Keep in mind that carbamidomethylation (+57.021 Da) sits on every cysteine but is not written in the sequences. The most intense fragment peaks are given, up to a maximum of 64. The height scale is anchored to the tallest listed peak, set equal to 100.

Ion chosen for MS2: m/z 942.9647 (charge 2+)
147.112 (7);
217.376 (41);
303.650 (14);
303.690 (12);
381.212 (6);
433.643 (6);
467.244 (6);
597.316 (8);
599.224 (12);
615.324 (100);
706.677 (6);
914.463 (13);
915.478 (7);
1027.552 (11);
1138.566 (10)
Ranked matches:
1) IEGGCNVQLALDPHSFK (90%)
Modified residues: only the fixed ones
Theoretical neutral mass: 1883.9200 Da
Bond coverage: 5 of 16
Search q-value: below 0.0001
Observed mass: 1883.915 Da
Stretches of unproven order: I1-Q8, A10-D12, P13-H14, S15-F16
Fragment annotation: y1 at 147.112, y3 at 381.212, y5 at 615.324, y8 at 914.463, y9 at 1027.552, y5-H2O at 597.316

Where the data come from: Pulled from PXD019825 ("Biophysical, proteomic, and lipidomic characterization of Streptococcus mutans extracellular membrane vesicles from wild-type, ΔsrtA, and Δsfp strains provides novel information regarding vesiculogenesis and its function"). The analysed material came from Streptococcus mutans serotype C. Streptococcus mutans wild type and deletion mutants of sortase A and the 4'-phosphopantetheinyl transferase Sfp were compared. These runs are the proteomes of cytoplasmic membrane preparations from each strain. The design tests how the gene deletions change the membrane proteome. Sample details: material: cytoplasmic membrane; medium: Terleckyj defined medium; genotype: wild type. Protein digestion was performed with trypsin. The measurements were made on Q Exactive HF.